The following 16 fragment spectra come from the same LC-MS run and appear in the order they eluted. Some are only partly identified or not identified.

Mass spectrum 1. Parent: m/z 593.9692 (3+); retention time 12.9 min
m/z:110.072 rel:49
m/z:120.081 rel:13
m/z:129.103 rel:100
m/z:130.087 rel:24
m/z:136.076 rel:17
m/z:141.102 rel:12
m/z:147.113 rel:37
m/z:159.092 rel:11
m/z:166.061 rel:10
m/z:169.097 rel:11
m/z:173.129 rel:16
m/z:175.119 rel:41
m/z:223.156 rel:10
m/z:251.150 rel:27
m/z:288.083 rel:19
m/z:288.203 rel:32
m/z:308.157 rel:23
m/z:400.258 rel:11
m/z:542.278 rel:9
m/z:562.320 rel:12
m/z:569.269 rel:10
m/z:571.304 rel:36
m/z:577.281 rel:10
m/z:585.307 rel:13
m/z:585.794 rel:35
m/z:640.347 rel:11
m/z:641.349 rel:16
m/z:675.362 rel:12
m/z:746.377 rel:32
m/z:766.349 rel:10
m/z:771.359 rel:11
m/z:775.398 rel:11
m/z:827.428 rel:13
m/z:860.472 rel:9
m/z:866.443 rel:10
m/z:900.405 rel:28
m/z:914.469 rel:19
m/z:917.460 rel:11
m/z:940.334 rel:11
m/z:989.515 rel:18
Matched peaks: 147.113 -> y1, 746.377 -> y6, 914.469 -> y8, 866.443 -> b8, 129.103 -> y1-H2O, 130.087 -> y1-NH3, 110.072 -> imm. H
Likeliest peptide: VKEAHETAPAPLEMEK
Assignment confidence: 60%
Competing matches: none

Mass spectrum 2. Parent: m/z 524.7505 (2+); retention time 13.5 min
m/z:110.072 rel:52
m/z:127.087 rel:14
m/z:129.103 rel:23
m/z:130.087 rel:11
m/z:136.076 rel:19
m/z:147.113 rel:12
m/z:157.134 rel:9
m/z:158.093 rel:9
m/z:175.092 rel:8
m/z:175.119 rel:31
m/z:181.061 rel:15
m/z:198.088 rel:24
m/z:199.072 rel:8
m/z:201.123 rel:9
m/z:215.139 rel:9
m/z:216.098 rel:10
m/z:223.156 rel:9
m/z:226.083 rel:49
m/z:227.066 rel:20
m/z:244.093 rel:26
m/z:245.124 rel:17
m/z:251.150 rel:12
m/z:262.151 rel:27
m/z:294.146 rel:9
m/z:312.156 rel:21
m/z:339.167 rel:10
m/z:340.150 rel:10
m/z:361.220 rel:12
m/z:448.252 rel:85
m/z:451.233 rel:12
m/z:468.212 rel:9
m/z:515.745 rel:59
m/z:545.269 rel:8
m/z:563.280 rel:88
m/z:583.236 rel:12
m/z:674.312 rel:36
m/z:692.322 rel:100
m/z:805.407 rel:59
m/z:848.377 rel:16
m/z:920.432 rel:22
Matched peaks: 175.119 -> y1, 262.151 -> y2, 361.220 -> y3, 448.252 -> y4, 563.280 -> y5, 692.322 -> y6, 805.407 -> y7, 920.432 -> y8, 244.093 -> b2, 158.093 -> y1-NH3, 245.124 -> y2-NH3, 545.269 -> y5-H2O, 674.312 -> y6-H2O, 226.083 -> b2-H2O, 227.066 -> b2-NH3, 339.167 -> b3-H2O, 340.150 -> b3-NH3, 468.212 -> b4-H2O, 583.236 -> b5-H2O, 216.098 -> a2, 515.745 -> p-H2O++
Likeliest peptide: QDIEDSVSR
Assignment confidence: 99%
Competing matches: none

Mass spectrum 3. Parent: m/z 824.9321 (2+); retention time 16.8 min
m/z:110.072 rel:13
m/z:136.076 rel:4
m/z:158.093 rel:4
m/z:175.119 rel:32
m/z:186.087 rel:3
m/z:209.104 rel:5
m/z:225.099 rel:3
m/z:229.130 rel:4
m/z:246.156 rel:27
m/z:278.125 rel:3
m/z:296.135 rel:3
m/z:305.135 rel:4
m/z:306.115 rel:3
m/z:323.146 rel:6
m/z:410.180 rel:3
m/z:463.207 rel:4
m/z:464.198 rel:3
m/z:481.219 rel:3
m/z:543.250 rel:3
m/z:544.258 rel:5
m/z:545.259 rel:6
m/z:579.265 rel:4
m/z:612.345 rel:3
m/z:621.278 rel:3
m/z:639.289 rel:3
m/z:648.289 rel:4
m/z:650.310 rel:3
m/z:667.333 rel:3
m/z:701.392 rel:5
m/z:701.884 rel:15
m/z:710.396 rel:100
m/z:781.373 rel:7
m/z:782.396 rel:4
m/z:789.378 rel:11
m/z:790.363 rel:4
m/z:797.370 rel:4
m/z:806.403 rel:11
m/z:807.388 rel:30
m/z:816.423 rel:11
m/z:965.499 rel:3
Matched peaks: 175.119 -> y1, 612.345 -> y11++, 710.396 -> y13++, 667.333 -> b7, 158.093 -> y1-NH3, 965.499 -> y8-NH3, 701.392 -> y13-H2O++, 701.884 -> y13-NH3++, 650.310 -> b7-NH3, 816.423 -> p-NH3++, 186.087 -> int NA, 323.146 -> int HNA, 110.072 -> imm. H
Likeliest peptide: NDPVGAIHNAESLRR
Assignment confidence: 90%
Competing matches: none

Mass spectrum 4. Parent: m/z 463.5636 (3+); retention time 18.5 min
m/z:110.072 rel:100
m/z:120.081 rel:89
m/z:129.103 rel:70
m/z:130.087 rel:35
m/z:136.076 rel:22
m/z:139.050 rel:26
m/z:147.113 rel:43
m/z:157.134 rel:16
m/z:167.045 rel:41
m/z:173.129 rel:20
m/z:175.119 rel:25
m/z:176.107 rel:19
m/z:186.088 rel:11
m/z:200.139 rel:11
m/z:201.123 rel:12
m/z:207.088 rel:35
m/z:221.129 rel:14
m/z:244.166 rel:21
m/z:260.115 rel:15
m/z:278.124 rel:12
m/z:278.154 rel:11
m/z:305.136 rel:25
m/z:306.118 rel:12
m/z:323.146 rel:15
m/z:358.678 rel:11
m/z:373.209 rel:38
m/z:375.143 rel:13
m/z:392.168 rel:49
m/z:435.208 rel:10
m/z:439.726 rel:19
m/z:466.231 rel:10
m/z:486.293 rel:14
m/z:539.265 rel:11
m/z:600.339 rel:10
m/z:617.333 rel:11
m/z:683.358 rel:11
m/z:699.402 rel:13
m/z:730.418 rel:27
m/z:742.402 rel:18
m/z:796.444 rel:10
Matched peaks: 147.113 -> y1, 278.154 -> y2, 539.265 -> y4, 129.103 -> y1-H2O, 130.087 -> y1-NH3, 221.129 -> a2, 110.072 -> imm. H, 120.081 -> imm. F
Likeliest peptide: FTHVDHINFMK
Assignment confidence: 90%
Competing matches: none

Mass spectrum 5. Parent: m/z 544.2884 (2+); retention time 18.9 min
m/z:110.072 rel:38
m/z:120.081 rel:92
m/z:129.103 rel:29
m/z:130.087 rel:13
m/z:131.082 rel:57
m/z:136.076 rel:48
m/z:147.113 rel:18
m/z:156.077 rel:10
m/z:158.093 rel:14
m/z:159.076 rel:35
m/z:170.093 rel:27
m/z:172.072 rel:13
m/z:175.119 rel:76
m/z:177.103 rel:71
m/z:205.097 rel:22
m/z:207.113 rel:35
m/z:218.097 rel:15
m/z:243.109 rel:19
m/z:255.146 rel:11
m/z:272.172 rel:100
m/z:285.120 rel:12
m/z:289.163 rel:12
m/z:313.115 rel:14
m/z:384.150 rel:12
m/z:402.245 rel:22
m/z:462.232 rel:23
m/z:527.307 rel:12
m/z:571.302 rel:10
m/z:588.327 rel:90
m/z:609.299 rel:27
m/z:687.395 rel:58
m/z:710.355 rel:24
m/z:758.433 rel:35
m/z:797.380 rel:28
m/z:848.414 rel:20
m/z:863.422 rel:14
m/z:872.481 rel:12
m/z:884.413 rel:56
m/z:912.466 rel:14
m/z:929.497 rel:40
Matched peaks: 175.119 -> y1, 289.163 -> y2, 402.245 -> y3, 588.327 -> y4, 687.395 -> y5, 758.433 -> y6, 872.481 -> y7, 929.497 -> y8, 159.076 -> b2, 158.093 -> y1-NH3, 571.302 -> y4-NH3, 912.466 -> y8-NH3, 313.115 -> b4-NH3, 384.150 -> b5-NH3, 131.082 -> a2, 243.109 -> int AGN
Likeliest peptide: SAGNAVWLNR
Assignment confidence: 99%
Competing matches: none
Likely co-fragmented peptide: GFSSTFTGER (2+, m/z 544.76): 205.097 -> b2, 462.232 -> y4, 609.299 -> y5, 797.380 -> y7, 884.413 -> y8

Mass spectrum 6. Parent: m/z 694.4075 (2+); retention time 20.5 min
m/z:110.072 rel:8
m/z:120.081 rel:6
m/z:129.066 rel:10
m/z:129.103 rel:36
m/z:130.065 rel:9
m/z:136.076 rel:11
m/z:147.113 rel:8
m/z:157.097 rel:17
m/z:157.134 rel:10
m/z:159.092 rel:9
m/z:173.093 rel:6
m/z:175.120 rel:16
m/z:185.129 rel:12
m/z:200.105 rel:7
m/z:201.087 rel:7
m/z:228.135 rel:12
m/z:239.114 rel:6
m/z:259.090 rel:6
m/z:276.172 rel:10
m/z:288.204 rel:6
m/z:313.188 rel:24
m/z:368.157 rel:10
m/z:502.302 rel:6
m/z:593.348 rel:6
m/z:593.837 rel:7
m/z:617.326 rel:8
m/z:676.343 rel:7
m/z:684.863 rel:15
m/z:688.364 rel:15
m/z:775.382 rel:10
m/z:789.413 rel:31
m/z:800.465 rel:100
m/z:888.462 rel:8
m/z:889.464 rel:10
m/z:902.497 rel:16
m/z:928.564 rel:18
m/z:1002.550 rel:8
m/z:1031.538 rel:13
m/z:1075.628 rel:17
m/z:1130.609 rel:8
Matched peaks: 175.120 -> y1, 288.204 -> y2, 800.465 -> y7, 928.564 -> y8, 1075.628 -> y9, 185.129 -> b2, 313.188 -> b3, 593.837 -> y10-NH3++, 157.134 -> a2, 200.105 -> int AQ, 276.172 -> int FK, 120.081 -> imm. F
Likeliest peptide: LAQFKPSSQILR
Assignment confidence: 99%
Competing matches: none
Likely co-fragmented peptide: VGAEELTADQNLK (2+, m/z 694.36): 147.113 -> y1, 157.097 -> b2, 228.135 -> b3, 502.302 -> y4, 617.326 -> y5, 688.364 -> y6, 789.413 -> y7, 902.497 -> y8, 1031.538 -> y9

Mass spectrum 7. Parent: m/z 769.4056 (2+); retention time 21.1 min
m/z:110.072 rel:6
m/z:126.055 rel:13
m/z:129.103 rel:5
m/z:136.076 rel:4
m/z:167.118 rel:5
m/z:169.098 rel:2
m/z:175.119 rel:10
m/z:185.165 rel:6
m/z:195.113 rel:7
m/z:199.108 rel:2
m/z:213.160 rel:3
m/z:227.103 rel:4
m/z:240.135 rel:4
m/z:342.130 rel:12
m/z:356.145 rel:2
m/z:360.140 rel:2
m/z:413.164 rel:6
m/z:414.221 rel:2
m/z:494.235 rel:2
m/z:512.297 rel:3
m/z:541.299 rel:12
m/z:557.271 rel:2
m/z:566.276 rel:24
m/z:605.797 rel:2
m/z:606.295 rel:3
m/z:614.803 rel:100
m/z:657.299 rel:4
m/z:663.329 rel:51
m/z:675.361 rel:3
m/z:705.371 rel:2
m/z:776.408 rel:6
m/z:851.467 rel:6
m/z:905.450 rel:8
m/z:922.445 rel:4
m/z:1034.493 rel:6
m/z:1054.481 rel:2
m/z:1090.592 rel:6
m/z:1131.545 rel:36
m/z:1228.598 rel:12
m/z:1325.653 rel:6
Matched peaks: 175.119 -> y1, 512.297 -> y4, 675.361 -> y5, 776.408 -> y6, 905.450 -> y7, 1034.493 -> y8, 1131.545 -> y9, 566.276 -> y9++, 1228.598 -> y10, 614.803 -> y10++, 1325.653 -> y11, 663.329 -> y11++, 213.160 -> b2, 557.271 -> y9-H2O++, 605.797 -> y10-H2O++, 606.295 -> y10-NH3++, 185.165 -> a2, 167.118 -> int PP-CO, 195.113 -> int PP, 199.108 -> int PE-CO, 227.103 -> int PE, 342.130 -> int EET-H2O, 356.145 -> int PEE, 360.140 -> int EET, 110.072 -> imm. H, 136.076 -> imm. Y
Likeliest peptide: LVPPPEETYSLHR
Assignment confidence: 99%
Competing matches: none

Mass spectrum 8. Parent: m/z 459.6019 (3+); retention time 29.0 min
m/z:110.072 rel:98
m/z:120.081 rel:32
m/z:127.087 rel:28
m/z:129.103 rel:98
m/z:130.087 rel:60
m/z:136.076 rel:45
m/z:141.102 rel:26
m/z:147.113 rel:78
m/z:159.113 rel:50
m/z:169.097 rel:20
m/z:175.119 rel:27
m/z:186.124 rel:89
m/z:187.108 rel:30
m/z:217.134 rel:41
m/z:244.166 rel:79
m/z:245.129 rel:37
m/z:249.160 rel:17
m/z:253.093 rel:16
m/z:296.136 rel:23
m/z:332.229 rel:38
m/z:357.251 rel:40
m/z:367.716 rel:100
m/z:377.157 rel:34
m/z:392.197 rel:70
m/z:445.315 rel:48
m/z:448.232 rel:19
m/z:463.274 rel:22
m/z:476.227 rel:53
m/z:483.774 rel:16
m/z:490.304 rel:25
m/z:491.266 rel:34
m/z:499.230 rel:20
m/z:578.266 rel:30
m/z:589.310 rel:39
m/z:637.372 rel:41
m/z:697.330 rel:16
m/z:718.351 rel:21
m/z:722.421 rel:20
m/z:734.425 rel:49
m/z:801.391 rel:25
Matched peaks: 147.113 -> y1, 332.229 -> y3, 445.315 -> y4, 377.157 -> b3, 476.227 -> b4, 589.310 -> b5, 718.351 -> b6, 129.103 -> y1-H2O, 130.087 -> y1-NH3, 801.391 -> b7-H2O, 448.232 -> a4, 110.072 -> imm. H
Likeliest peptide: [Gln->pyro-Glu]-QQHVIETLIGKK
Assignment confidence: 99%
Competing matches: none

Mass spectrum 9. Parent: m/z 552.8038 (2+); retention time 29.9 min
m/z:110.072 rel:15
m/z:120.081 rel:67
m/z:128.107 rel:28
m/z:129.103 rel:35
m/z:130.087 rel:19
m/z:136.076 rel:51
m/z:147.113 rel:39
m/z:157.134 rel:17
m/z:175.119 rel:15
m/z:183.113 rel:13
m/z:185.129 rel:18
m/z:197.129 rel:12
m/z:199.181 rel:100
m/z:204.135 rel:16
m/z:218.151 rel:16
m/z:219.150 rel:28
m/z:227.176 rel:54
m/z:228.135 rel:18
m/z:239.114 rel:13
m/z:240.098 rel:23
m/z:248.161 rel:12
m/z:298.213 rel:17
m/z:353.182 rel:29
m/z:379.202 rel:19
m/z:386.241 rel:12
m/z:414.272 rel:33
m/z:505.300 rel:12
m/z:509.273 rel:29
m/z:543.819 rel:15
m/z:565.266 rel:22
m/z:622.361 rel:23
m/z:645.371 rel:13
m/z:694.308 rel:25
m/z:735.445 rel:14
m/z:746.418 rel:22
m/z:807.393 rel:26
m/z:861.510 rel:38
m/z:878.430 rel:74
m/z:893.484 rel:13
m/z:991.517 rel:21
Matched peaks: 147.113 -> y1, 248.161 -> y2, 379.202 -> y3, 565.266 -> y5, 694.308 -> y6, 807.393 -> y7, 878.430 -> y8, 991.517 -> y9, 227.176 -> b2, 298.213 -> b3, 129.103 -> y1-H2O, 130.087 -> y1-NH3, 199.181 -> a2, 157.134 -> int LA-CO, 185.129 -> int LA
Likeliest peptide: ILALEADMTK
Assignment confidence: 99%
Competing matches: none

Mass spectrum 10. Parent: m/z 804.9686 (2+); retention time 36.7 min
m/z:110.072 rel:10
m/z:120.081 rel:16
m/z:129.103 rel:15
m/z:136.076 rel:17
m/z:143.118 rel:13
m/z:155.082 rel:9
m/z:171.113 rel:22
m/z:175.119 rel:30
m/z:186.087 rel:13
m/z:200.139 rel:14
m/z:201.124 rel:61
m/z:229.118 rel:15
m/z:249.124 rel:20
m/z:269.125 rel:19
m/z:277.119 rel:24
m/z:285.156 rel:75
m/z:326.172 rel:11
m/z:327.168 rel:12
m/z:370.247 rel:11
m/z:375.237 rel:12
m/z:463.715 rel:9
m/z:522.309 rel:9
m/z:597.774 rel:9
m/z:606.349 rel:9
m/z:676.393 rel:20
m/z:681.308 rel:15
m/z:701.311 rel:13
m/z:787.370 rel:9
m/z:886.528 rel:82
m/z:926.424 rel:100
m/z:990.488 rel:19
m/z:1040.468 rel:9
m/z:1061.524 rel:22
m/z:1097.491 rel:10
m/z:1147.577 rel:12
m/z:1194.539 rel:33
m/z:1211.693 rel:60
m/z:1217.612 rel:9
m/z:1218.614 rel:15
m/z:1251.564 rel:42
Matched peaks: 175.119 -> y1, 676.393 -> y6, 886.528 -> y8, 1211.693 -> y11, 606.349 -> y11++, 171.113 -> b2, 285.156 -> b3, 143.118 -> a2, 326.172 -> int PLD, 110.072 -> imm. H
Likeliest peptide: AVNIPLDPLPGHPLR
Assignment confidence: 99%
Competing matches: none

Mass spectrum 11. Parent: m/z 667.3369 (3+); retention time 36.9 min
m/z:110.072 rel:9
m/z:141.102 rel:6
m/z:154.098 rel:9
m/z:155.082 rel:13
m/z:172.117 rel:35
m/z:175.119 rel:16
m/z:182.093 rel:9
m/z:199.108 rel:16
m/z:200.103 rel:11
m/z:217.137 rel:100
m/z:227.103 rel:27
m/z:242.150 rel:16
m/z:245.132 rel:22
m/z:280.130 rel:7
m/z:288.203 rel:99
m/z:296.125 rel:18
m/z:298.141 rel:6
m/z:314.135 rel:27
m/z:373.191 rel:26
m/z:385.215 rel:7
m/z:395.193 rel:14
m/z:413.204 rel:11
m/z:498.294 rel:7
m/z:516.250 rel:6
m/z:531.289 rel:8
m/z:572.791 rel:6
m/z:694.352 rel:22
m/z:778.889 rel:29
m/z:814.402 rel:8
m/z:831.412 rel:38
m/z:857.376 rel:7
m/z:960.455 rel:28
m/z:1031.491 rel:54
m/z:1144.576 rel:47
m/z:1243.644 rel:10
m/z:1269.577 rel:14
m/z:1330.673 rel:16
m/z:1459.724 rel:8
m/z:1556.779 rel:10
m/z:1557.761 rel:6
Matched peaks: 175.119 -> y1, 288.203 -> y2, 531.289 -> y4, 694.352 -> y5, 831.412 -> y6, 960.455 -> y7, 1031.491 -> y8, 516.250 -> y8++, 1144.576 -> y9, 572.791 -> y9++, 1243.644 -> y10, 1330.673 -> y11, 1459.724 -> y12, 1556.779 -> y13, 778.889 -> y13++, 814.402 -> y14++, 245.132 -> b2, 373.191 -> b3, 217.137 -> a2, 199.108 -> int PE-CO, 200.103 -> int QA, 227.103 -> int PE, 242.150 -> int LQ, 280.130 -> int APE-H2O, 296.125 -> int PES-H2O, 298.141 -> int APE, 314.135 -> int PES, 413.204 -> int PESV, 110.072 -> imm. H
Likeliest peptide: MLQAPESVLAEHYQDLR
Assignment confidence: 99%
Competing matches: none

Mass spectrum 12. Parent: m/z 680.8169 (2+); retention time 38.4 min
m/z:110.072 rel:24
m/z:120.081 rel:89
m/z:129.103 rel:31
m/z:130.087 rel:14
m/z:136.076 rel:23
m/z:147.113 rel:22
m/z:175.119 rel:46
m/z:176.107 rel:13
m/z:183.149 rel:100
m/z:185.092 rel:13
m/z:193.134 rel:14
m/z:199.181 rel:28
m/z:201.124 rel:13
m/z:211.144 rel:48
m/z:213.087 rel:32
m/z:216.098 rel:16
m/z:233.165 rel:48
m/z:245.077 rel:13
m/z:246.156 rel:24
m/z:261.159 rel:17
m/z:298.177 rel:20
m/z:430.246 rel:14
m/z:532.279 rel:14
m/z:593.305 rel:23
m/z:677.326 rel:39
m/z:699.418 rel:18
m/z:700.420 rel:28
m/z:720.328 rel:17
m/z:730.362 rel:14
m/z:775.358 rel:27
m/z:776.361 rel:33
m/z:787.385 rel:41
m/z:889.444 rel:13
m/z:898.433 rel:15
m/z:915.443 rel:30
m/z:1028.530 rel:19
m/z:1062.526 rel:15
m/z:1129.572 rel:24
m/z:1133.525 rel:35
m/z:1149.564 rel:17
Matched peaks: 147.113 -> y1, 677.326 -> y6, 261.159 -> b2, 129.103 -> y1-H2O, 130.087 -> y1-NH3, 233.165 -> a2, 120.081 -> imm. F, 136.076 -> imm. Y
Likeliest peptide: FIEYMPFDGNK
Assignment confidence: 90%
Competing matches: none
Likely co-fragmented peptide: IPLSQEEITLQGHAFEAR (3+, m/z 680.35): 175.119 -> y1, 211.144 -> b2, 246.156 -> y2, 593.305 -> y5, 730.362 -> y6, 787.385 -> y7, 915.443 -> y8, 1028.530 -> y9, 1129.572 -> y10

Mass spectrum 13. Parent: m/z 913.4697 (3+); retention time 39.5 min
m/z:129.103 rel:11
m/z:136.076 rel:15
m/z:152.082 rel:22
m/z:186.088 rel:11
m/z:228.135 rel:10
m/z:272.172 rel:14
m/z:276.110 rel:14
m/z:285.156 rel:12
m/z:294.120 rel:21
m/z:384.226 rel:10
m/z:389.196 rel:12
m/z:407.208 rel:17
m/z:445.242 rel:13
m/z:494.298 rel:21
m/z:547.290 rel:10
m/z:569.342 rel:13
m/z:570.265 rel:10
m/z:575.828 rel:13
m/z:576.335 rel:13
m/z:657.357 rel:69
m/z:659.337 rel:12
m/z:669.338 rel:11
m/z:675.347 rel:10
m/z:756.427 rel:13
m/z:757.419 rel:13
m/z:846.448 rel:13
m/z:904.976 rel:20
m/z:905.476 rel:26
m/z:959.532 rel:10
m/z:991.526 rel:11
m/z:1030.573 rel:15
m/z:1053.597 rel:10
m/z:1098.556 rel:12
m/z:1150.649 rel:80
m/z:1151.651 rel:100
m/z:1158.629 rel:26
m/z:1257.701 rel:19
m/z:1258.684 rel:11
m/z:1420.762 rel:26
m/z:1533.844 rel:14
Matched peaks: 445.242 -> y4, 991.526 -> y9, 186.088 -> b2, 129.103 -> y1-H2O
Likeliest peptide: ANSGLSMESIHVPDPVISIAM[Oxidation]KPSNK
Assignment confidence: 60%
Competing matches: KDHQSTPPVQYGELQALLEAMLNR, probability 10%

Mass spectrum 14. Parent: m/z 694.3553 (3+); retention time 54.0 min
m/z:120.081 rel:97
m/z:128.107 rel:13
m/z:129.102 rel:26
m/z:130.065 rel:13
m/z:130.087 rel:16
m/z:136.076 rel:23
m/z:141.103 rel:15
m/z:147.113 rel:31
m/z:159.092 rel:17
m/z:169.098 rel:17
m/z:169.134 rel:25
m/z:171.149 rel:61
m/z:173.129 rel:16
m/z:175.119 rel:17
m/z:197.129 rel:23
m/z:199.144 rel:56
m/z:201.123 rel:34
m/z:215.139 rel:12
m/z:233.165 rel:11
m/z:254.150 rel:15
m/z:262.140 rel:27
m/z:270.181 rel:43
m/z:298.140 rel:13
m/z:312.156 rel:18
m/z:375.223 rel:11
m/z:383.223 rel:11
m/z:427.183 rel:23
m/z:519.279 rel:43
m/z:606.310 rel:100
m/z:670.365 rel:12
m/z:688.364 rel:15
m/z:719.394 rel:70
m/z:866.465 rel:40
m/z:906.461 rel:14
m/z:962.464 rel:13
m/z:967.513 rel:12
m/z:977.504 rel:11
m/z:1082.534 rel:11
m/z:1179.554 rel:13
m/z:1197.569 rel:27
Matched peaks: 147.113 -> y1, 262.140 -> y2, 375.223 -> y3, 519.279 -> y5, 606.310 -> y6, 719.394 -> y7, 866.465 -> y8, 967.513 -> y9, 1082.534 -> y10, 1197.569 -> y11, 199.144 -> b2, 270.181 -> b3, 688.364 -> b7, 129.102 -> y1-H2O, 130.087 -> y1-NH3, 1179.554 -> y11-H2O, 670.365 -> b7-H2O, 171.149 -> a2, 169.134 -> int PV-CO, 173.129 -> int LS-CO, 197.129 -> int PV, 201.123 -> int LS, 312.156 -> int PVD, 427.183 -> int PVDD, 120.081 -> imm. F
Likeliest peptide: VVALSMSPVDDTFISGSLDK
Assignment confidence: 99%
Competing matches: none

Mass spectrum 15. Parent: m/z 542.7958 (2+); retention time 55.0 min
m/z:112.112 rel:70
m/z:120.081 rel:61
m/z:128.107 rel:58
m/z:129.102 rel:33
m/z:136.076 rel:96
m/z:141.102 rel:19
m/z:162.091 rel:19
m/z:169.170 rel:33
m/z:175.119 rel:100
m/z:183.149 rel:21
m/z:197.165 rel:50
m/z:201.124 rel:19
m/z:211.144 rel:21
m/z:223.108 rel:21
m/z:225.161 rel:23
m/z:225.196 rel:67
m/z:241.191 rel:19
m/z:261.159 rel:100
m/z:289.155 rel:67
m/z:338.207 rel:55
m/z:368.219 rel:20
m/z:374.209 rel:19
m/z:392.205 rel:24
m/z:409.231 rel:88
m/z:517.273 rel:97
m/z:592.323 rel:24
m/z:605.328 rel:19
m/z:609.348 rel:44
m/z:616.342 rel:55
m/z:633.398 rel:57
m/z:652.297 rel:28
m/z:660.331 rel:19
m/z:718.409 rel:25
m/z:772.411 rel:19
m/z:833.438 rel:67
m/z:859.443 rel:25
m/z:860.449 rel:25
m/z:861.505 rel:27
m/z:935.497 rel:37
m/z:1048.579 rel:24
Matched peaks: 175.119 -> y1, 517.273 -> y5, 616.342 -> y6, 338.207 -> b3
Likeliest peptide: [Gln->pyro-Glu]-QLLMVGGLDR
Assignment confidence: 99%
Competing matches: none

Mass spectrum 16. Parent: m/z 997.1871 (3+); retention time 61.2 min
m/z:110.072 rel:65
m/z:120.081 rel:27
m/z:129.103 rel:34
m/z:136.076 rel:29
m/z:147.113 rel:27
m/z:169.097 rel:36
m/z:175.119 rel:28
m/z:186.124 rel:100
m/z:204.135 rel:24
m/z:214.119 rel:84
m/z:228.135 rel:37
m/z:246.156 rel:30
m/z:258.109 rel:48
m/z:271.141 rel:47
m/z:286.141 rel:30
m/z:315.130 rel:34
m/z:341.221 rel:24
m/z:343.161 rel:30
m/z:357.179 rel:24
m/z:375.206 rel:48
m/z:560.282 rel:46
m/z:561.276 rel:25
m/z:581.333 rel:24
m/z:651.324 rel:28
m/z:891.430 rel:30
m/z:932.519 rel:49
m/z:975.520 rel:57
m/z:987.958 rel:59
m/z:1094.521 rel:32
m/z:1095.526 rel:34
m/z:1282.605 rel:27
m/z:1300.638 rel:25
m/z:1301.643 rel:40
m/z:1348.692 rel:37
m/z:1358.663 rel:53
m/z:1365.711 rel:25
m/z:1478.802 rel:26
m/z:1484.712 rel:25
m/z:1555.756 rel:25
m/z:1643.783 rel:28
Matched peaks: 147.113 -> y1, 204.135 -> y2, 581.333 -> y5, 975.520 -> y18++, 214.119 -> b2, 271.141 -> b3, 129.103 -> y1-H2O, 186.124 -> a2, 258.109 -> int EAG, 286.141 -> int GLD, 136.076 -> imm. Y
Likeliest peptide: NVGLDIEAEVPAVKDM[Oxidation]LEAGILDTYLGK
Assignment confidence: 60%
Competing matches: none

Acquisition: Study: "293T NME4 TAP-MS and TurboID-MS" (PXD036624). The specimen is from Homo sapiens. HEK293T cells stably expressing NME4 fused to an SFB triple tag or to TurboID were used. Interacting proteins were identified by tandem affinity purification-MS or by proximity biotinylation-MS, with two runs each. Sample conditions: strain: HEK293T; material: cells; treatment: bait: NME4. Peptides were generated by digestion with trypsin. The fragmentation method was HCD, and the measurements were made on Q Exactive HF.